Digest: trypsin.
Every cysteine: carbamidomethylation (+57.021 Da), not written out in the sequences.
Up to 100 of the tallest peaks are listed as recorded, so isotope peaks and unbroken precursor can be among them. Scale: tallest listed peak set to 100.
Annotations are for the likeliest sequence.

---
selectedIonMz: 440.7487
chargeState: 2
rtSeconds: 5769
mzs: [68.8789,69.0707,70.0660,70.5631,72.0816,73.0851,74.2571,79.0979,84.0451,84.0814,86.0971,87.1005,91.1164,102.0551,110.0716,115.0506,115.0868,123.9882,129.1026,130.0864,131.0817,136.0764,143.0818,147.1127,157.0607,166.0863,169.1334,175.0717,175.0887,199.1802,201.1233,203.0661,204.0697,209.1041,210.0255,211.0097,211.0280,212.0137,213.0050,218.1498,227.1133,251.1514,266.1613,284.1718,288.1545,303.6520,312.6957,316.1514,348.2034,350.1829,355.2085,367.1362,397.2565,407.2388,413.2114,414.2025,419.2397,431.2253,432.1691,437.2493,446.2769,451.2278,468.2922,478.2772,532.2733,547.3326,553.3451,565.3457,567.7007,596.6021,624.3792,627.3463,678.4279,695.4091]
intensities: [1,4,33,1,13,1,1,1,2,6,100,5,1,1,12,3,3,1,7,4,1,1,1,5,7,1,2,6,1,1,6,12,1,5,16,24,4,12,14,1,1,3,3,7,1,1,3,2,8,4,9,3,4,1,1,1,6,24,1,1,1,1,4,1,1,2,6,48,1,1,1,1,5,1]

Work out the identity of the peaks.
y1 +K at 147.11, y2 +A at 218.15, y3 +H at 355.21, y4 +L at 468.29, y5 +P at 565.35, y6 +I at 678.43, b2 +SD at 203.07, b3 +I at 316.15, y1-H2O at 129.10, y1-NH3 at 130.09, y2-NH3 at 201.12, a2 at 175.07, a3 at 288.15, int(HA) at 209.10, int(LH) at 251.15, int(PLH) at 348.20, int(PLHA) at 419.24, imm(P) at 70.07, imm(K-NH3) at 84.08, imm(L/I) at 86.10, imm(H) at 110.07, imm(L/I)+i at 87.10, b2+i at 204.07

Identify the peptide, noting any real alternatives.
* SDIPLHAK | 0.99
Apparently also in the isolation window: KGSSAPVAAGVIHK (3+), giving y2 at 284.17, y3 at 397.26, b5 at 431.23, y5 at 553.35, y6 at 624.38, b7 at 627.35